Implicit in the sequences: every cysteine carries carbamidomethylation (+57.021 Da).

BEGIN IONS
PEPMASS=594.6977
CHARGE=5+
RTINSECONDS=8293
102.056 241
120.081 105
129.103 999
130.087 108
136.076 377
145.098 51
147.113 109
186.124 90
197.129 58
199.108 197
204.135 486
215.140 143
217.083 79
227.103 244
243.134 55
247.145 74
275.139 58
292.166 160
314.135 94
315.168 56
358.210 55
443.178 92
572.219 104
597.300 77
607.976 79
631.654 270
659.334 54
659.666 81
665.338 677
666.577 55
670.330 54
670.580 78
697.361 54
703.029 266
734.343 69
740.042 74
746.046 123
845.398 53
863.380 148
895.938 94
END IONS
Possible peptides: {"YKPESEELTAERITEFCHRFLEGK": "probable"}
PTMs: only the fixed ones | Calculated monoisotopic mass: 2968.4389 Da | Share of listed intensity explained: 88% | Cleavages seen: 9 of 23 | From protein: Protein disulfide-isomerase (P4HB, P07237) | Residues: 327-350 | Taxon: Homo sapiens | Precursor neutral mass: 2968.452 Da | Order not shown by the fragments: Y1-K2, P3-E6, E11-E15, F16-E22
What each peak is: 129.103: y1-H2O; 665.338: y16^3+; 204.135: y2; 136.076: imm. Y; 631.654: y15^3+; 703.029: y17^3+; 227.103: internal PE; 102.056: imm. E; 199.108: internal PE-CO; 292.166: b2; 863.380: b7; 215.140: internal LT; 746.046: y18^3+; 147.113: y1; 130.087: y1-NH3; 120.081: imm. F; 572.219: internal PESEE; 314.135: internal PES; 443.178: internal PESE; 186.124: y2-H2O; 217.083: internal ES; 607.976: y14^3+; 597.300: y9^2+; 734.343: b6; 275.139: b2-NH3; 197.129: internal LT-H2O; 315.168: y3-H2O; 243.134: internal EL

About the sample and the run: The sample derives from Homo sapiens. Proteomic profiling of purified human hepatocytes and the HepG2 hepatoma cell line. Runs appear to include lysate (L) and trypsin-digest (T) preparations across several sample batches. Sample details: method: Q Exactive, LC-MS/MS. enzyme=trypsin. Peptide fragmentation: HCD.